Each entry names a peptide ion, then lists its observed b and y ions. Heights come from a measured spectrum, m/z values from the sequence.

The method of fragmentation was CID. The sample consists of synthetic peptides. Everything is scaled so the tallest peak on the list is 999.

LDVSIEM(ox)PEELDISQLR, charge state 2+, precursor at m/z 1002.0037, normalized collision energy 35
415.219: 20 (b4)
416.262: 30 (y3)
487.269: 20 (y8 2+)
503.294: 170 (y4)
528.303: 20 (b5)
600.317: 20 (y10 2+)
616.378: 100 (y5)
657.345: 40 (b6)
673.835: 30 (y11 2+)
731.405: 180 (y6)
738.356: 20 (y12 2+)
794.898: 30 (y13 2+)
804.381: 150 (b7)
838.414: 70 (y14 2+)
844.489: 120 (y7)
887.948: 80 (y15 2+)
901.434: 10 (b8)
945.462: 20 (y16 2+)
973.531: 90 (y8)
1030.476: 10 (b9)
1102.574: 30 (y9)
1159.519: 40 (b10)
1199.627: 999 (y10)
1272.603: 50 (b11)
1346.662: 260 (y11)
1387.630: 40 (b12)
1475.705: 250 (y12)
1500.714: 60 (b13)
1588.789: 40 (y13)
1675.821: 20 (y14)
1715.804: 10 (b15)
1828.888: 20 (b16)

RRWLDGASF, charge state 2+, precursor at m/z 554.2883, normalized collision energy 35
166.086: 20 (y1)
253.118: 40 (y2)
306.690: 30 (b4 2+)
313.210: 30 (b2)
364.204: 999 (b5 2+)
392.714: 20 (b6 2+)
428.233: 30 (b7 2+)
471.749: 120 (b8 2+)
476.238: 10 (y8 2+)
496.204: 30 (y5)
795.367: 20 (y7)
942.490: 10 (b8)

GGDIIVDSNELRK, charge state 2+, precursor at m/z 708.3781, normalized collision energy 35
230.077: 80 (b3)
303.214: 40 (y2)
343.161: 280 (b4)
416.298: 90 (y3)
431.225: 10 (y7 2+)
456.245: 210 (b5)
480.759: 70 (y8 2+)
537.301: 250 (y9 2+)
545.341: 50 (y4)
555.314: 110 (b6)
593.843: 370 (y10 2+)
635.325: 10 (b12 2+)
651.357: 80 (y11 2+)
659.383: 90 (y5)
670.341: 130 (b7)
679.867: 20 (y12 2+)
746.416: 669 (y6)
861.442: 779 (y7)
960.511: 999 (y8)
1000.458: 40 (b10)
1073.595: 360 (y9)
1113.542: 20 (b11)
1269.643: 70 (b12)

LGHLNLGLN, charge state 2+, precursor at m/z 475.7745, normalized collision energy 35
171.113: 20 (b2)
246.145: 100 (y2)
303.166: 70 (y3)
308.172: 40 (b3)
353.206: 20 (b7 2+)
390.722: 20 (y7 2+)
409.748: 120 (b8 2+)
416.250: 100 (y4)
419.233: 30 (y8 2+)
421.256: 160 (b4)
530.293: 70 (y5)
535.299: 100 (b5)
643.377: 20 (y6)
648.383: 210 (b6)
705.404: 190 (b7)
780.436: 20 (y7)
818.488: 999 (b8)

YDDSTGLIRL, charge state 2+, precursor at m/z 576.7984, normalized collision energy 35
279.098: 410 (b2)
286.200: 20 (y5 2+)
288.203: 679 (y2)
380.240: 20 (y7 2+)
394.124: 310 (b3)
401.287: 649 (y3)
437.753: 10 (y8 2+)
481.157: 230 (b4)
511.251: 999 (b9 2+)
514.371: 210 (y4)
571.393: 799 (y5)
582.204: 20 (b5)
639.226: 60 (b6)
672.440: 490 (y6)
752.310: 260 (b7)
759.472: 330 (y7)
865.394: 270 (b8)
874.499: 849 (y8)
989.526: 110 (y9)
1021.495: 80 (b9)

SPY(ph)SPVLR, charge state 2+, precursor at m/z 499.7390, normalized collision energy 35
175.119: 50 (y1)
185.092: 50 (b2)
288.203: 70 (y2)
387.271: 80 (y3)
428.122: 70 (b3)
456.223: 999 (y7 2+)
484.324: 270 (y4)
515.154: 80 (b4)
571.356: 240 (y5)
612.207: 120 (b5)
711.275: 50 (b6)
814.386: 310 (y6)
824.359: 40 (b7)
911.439: 10 (y7)

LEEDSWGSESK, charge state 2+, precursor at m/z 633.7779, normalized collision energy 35
234.145: 48 (y2)
243.134: 301 (b2)
254.124: 36 (y5 2+)
347.164: 24 (y6 2+)
363.187: 48 (y3)
372.177: 96 (b3)
390.680: 24 (y7 2+)
448.193: 24 (y8 2+)
450.219: 96 (y4)
487.203: 108 (b4)
507.241: 325 (y5)
512.715: 84 (y9 2+)
574.235: 84 (b5)
577.236: 169 (y10 2+)
693.320: 180 (y6)
760.315: 108 (b6)
780.352: 205 (y7)
817.336: 48 (b7)
895.379: 361 (y8)
904.368: 36 (b8)
1024.422: 999 (y9)
1033.411: 60 (b9)
1120.443: 132 (b10)
1153.464: 60 (y10)

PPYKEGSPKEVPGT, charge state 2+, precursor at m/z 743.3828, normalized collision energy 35
274.140: 220 (y3)
358.176: 20 (b3)
373.208: 40 (y4)
486.271: 60 (b4)
492.761: 20 (b9 2+)
557.282: 50 (b10 2+)
606.817: 729 (b11 2+)
615.314: 30 (b5)
630.346: 20 (y6)
646.330: 40 (y12 2+)
655.343: 160 (b12 2+)
672.335: 40 (b6)
683.854: 220 (b13 2+)
694.856: 70 (y13 2+)
727.398: 40 (y7)
759.367: 40 (b7)
871.452: 30 (y9)
984.515: 60 (b9)
1000.495: 20 (y10)
1113.557: 60 (b10)
1128.589: 10 (y11)
1212.626: 999 (b11)

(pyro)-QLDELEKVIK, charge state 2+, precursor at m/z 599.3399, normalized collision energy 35
225.123: 90 (b2)
260.197: 220 (y2)
340.150: 200 (b3)
359.265: 220 (y3)
365.247: 50 (y6 2+)
429.768: 390 (y7 2+)
469.193: 549 (b4)
487.360: 999 (y4)
543.824: 20 (y9 2+)
582.277: 300 (b5)
616.403: 579 (y5)
711.320: 300 (b6)
729.487: 659 (y6)
839.415: 110 (b7)
858.529: 100 (y7)
938.483: 729 (b8)
973.556: 50 (y8)
1051.567: 689 (b9)

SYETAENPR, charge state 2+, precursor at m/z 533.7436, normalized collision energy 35
175.119: 17 (y1)
251.103: 551 (b2)
272.172: 379 (y2)
293.651: 34 (y5 2+)
380.145: 413 (b3)
386.215: 413 (y3)
408.696: 172 (y7 2+)
481.193: 293 (b4)
490.228: 34 (y8 2+)
515.257: 861 (y4)
552.230: 258 (b5)
586.294: 396 (y5)
681.273: 190 (b6)
687.342: 844 (y6)
795.316: 241 (b7)
816.385: 999 (y7)